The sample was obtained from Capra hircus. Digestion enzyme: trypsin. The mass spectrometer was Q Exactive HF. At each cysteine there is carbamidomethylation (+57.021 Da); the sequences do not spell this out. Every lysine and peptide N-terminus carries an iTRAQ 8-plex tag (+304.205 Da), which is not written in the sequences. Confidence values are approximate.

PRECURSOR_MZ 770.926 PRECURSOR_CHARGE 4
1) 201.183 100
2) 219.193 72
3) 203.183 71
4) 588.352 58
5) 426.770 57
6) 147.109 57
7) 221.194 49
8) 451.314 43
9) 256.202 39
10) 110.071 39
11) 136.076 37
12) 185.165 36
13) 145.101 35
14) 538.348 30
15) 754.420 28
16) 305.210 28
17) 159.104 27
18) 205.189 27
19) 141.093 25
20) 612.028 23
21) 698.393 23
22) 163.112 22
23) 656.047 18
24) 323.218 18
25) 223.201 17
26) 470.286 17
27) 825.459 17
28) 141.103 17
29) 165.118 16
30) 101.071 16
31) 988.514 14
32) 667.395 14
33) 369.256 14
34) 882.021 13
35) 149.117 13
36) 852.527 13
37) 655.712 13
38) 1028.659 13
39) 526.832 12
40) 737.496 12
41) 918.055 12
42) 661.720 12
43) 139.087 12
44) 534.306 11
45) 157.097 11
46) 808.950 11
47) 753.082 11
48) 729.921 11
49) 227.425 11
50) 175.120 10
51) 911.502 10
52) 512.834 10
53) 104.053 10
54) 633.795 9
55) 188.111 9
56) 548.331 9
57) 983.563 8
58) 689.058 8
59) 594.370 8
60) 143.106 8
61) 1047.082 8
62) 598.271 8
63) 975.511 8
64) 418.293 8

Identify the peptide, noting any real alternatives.
KDSLYKDAMQYASESK [0.99]

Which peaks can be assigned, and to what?
451.31 is y1 +K, 538.35 is y2 +S, 667.40 is y3 +E, 754.42 is y4 +S, 825.46 is y5 +A, 988.51 is y6 +Y, 737.50 is b1 +K, 369.26 is b1^2+, 852.53 is b2 +D, 426.77 is b2^2+, 470.29 is b3^2+ +S, 526.83 is b4^2+ +L, 882.02 is b7^2+ +YKD, 588.35 is b7^3+, 612.03 is b8^3+ +A, 655.71 is b9^3+ +M, 1047.08 is b10^2+ +Q, 698.39 is b10^3+, 101.07 is Q immonium, 104.05 is M immonium, 136.08 is Y immonium, 305.21 is whole tag, 656.05 is b9^3+ isotope